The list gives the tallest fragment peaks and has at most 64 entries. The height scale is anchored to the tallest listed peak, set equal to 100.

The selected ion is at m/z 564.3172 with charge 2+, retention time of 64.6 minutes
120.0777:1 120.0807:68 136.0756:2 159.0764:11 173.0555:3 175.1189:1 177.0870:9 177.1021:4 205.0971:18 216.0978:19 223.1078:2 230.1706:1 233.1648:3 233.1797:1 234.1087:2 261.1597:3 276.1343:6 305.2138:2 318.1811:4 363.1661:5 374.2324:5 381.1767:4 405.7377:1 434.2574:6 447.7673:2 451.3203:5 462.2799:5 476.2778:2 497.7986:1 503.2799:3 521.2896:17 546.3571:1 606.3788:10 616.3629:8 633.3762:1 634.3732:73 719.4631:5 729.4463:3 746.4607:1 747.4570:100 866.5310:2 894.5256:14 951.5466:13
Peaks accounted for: 177.0870 -> y2 +AS, 234.1087 -> y3 +G, 381.1767 -> y4 +F, 434.2574 -> b1 +(tmtpro)-E, 521.2896 -> b2 +S, 634.3732 -> b3 +I, 747.4570 -> b4 +I, 894.5256 -> b5 +F, 951.5466 -> b6 +G, 159.0764 -> y2-H2O, 216.0978 -> y3-H2O, 363.1661 -> y4-H2O, 503.2799 -> b2-H2O, 616.3629 -> b3-H2O, 729.4463 -> b4-H2O, 606.3788 -> a3, 719.4631 -> a4, 866.5310 -> a5, 177.1021 -> int. FG-CO, 205.0971 -> int. FG, 233.1648 -> int. IF-CO, 261.1597 -> int. IF, 276.1343 -> int. FGA, 318.1811 -> int. IFG, 120.0807 -> immonium F, 305.2138 -> whole tag
Best match: (tmtpro)-ESIIFGAS
Chance of being right: 99%
Modified residues: a TMTpro tag on the N-terminus | Molecular formula: C45[13C]7H83N9[15N]2O16 | Calculated mass: 1126.6195 Da | Mass error: +0.3 ppm | Intensity explained: 92% | Protein: Guanine nucleotide-binding protein subunit beta-5 (Gnb5, P62881) | Residues: 322-329 | Measured neutral mass: 1126.620 Da | Stretches of unproven order: A7-S8

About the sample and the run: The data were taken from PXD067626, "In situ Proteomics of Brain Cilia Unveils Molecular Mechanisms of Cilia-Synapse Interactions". The sample was taken from Mus musculus. Sample conditions: extract: streptavidin-enriched biotinylated proteins; fraction: fraction 5. Enzyme: trypsin. The data were collected using HCD fragmentation.